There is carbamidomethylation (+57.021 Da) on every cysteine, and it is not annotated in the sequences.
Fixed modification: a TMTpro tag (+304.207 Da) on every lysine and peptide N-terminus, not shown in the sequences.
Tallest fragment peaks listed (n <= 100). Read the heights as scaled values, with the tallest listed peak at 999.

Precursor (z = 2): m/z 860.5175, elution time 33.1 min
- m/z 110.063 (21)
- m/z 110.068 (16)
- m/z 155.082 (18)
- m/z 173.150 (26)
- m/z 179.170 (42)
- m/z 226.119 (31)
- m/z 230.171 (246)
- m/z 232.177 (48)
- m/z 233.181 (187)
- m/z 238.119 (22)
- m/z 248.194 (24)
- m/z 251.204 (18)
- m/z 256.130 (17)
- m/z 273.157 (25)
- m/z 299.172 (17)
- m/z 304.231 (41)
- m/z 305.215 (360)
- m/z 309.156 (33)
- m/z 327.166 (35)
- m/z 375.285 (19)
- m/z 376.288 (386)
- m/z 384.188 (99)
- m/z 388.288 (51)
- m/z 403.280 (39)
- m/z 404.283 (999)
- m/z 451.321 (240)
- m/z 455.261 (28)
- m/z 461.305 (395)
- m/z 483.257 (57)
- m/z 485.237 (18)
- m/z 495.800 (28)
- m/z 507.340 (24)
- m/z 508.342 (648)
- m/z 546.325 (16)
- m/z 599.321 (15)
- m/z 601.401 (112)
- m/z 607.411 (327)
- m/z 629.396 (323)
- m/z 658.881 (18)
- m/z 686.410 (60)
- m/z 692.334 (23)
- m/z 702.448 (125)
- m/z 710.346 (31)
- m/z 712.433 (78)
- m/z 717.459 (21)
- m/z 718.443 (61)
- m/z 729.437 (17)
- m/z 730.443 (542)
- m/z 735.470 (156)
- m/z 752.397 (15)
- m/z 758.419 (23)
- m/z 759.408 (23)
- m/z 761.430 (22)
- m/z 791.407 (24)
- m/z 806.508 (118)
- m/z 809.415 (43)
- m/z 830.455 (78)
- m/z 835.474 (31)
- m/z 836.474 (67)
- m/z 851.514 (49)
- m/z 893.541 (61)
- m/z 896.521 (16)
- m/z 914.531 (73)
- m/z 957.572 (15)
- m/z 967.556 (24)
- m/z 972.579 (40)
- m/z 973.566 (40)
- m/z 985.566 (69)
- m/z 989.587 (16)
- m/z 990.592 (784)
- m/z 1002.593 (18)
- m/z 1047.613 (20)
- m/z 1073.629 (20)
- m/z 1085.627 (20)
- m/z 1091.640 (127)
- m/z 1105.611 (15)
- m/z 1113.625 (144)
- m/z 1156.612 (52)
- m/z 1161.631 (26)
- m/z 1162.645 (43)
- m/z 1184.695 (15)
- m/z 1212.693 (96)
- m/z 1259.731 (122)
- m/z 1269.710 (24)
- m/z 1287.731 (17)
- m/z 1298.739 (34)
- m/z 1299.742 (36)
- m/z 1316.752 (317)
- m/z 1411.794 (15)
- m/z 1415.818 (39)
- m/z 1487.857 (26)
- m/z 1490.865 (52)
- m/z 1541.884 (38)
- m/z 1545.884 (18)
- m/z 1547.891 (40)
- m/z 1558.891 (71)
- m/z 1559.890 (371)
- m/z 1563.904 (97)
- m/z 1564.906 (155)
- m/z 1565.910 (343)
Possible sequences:
* VGPATPSAQVGK [0.99]
Monoisotopic mass: 1719.0176 Da; Mass error: +1.6 ppm; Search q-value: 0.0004; Protein: Treacle protein (TCOF1, Q13428); Position in protein: 529-540; Residues the ladder does not order: P3-A4
Peak assignments: [(451.321, "y1"), (508.342, "y2"), (607.411, "y3"), (735.470, "y4"), (806.508, "y5"), (893.541, "y6"), (990.592, "y7"), (495.800, "y7++"), (1091.640, "y8"), (546.325, "y8++"), (1259.731, "y10"), (1316.752, "y11"), (658.881, "y11++"), (404.283, "b1"), (461.305, "b2"), (629.396, "b4"), (730.443, "b5"), (914.531, "b7"), (985.566, "b8"), (1113.625, "b9"), (1212.693, "b10"), (1269.710, "b11"), (717.459, "y4-H2O"), (718.443, "y4-NH3"), (972.579, "y7-H2O"), (973.566, "y7-NH3"), (1073.629, "y8-H2O"), (1298.739, "y11-H2O"), (712.433, "b5-H2O"), (896.521, "b7-H2O"), (967.556, "b8-H2O"), (376.288, "a1"), (601.401, "a4"), (702.448, "a5"), (957.572, "a8"), (1085.627, "a9"), (1184.695, "a10"), (851.514, "precursor-H2O++"), (155.082, "internal GP"), (226.119, "internal GPA"), (238.119, "internal PSA-H2O"), (256.130, "internal PSA"), (299.172, "internal AQV"), (327.166, "internal GPAT"), (384.188, "internal PSAQ"), (483.257, "internal PSAQV"), (305.215, "intact tag"), (1299.742, "y11-H2O 13C")]

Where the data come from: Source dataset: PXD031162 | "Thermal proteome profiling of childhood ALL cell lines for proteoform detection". Species: Homo sapiens. Recorded for this sample: material: cells; health: childhood B cell precursor acute lymphoblastic leukemia; extract: soluble protein after heat treatment; fraction: 56. Digestion: trypsin. Fragmentation was carried out by HCD, with Q Exactive HF as the instrument.